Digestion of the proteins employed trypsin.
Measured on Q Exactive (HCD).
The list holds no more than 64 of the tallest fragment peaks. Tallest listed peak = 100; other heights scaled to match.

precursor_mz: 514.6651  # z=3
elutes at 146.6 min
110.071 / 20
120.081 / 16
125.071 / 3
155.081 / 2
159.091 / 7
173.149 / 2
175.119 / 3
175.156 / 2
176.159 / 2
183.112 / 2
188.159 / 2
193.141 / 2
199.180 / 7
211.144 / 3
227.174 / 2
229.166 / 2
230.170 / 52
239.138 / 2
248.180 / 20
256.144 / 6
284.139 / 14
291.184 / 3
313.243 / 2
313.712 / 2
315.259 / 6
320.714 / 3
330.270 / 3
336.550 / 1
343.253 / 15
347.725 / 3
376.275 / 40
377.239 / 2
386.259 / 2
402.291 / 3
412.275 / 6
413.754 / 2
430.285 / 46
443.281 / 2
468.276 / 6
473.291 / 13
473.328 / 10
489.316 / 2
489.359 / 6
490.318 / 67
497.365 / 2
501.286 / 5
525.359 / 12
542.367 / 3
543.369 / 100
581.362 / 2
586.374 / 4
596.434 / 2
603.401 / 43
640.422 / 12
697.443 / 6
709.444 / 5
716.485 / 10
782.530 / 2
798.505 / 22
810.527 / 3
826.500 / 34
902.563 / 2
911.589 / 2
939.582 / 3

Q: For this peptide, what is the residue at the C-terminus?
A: Lysine (K).

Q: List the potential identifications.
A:
- [+229.1629]-LSLPWLLNK[+229.1629] (99%)

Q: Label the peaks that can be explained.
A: 159.091 [W immonium], 199.180 [internal LL-CO], 211.144 [internal LP], 227.174 [internal LL], 230.170 [intact tag], 256.144 [internal PW-CO], 284.139 [internal PW], 315.259 [a1], 343.253 [b1], 376.275 [y1], 402.291 [a2], 412.275 [b2-H2O], 430.285 [b2], 473.291 [y2-NH3], 490.318 [y2], 525.359 [b3-H2O], 543.369 [b3], 586.374 [y3-NH3], 603.401 [y3], 640.422 [b4], 716.485 [y4], 798.505 [a5], 826.500 [b5], 902.563 [y5], 911.589 [a6], 939.582 [b6]